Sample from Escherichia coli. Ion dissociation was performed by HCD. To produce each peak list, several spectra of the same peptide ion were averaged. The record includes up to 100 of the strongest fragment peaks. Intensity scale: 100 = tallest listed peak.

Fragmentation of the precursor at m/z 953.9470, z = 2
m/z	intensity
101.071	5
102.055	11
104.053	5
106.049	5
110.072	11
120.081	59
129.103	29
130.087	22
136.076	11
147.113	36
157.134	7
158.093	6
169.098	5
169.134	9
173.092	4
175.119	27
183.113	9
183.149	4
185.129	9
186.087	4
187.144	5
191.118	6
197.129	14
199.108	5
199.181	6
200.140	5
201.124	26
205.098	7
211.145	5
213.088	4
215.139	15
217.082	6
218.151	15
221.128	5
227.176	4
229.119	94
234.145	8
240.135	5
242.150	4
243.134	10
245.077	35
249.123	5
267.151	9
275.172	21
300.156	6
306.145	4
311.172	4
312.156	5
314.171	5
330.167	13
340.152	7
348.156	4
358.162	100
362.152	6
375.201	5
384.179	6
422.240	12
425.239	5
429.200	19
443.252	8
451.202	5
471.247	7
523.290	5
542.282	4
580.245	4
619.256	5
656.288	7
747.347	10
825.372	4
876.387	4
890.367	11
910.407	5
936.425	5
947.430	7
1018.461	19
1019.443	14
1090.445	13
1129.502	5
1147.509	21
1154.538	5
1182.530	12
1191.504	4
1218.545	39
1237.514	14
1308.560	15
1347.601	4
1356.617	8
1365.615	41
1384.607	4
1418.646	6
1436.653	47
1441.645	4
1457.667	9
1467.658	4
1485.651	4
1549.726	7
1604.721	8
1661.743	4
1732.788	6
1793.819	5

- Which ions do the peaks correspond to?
  147.11: y1+ +K
218.15: y2+ +A
275.17: y3+ +G
422.24: y4+ +F
523.29: y5+ +T
876.39: y8+ +E[Cation:Na]MA
947.43: y9+ +A
1018.46: y10+ +A
1147.51: y11+ +E
1218.55: y12+ +A
1365.62: y13+ +F
1436.65: y14+ +A
1549.73: y15+ +I
1793.82: y17+ +DE
229.12: b2+ +ID
358.16: b3+ +E
471.25: b4+ +I
542.28: b5+ +A
1182.53: b11+
1384.61: b13+ +MA
1485.65: b14+ +T
129.10: y1-H2O+
130.09: y1-NH3+
200.14: y2-H2O+
1129.50: y11-H2O+
1347.60: y13-H2O+
1418.65: y14-H2O+
1661.74: y16-NH3+
340.15: b3-H2O+
1467.66: b14-H2O+
201.12: a2+
330.17: a3+
443.25: a4+
1154.54: a11+
1356.62: a13+
1457.67: a14+
157.13: internal IA-CO
173.09: internal AT
185.13: internal IA
205.10: internal FG
215.14: internal EI-CO
217.08: internal DE-CO
221.13: internal TF-CO
243.13: internal EI
245.08: internal DE
249.12: internal TF
306.15: internal TFG
314.17: internal EIA
348.16: internal FAE
429.20: internal DEIA
451.20: internal MATF
102.06: immonium E
104.05: immonium M
120.08: immonium F

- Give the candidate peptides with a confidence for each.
  IDEIAFAEAAEMATFGAK with a sodium ion in place of a proton (+21.982 Da); the site is not settled (0.99)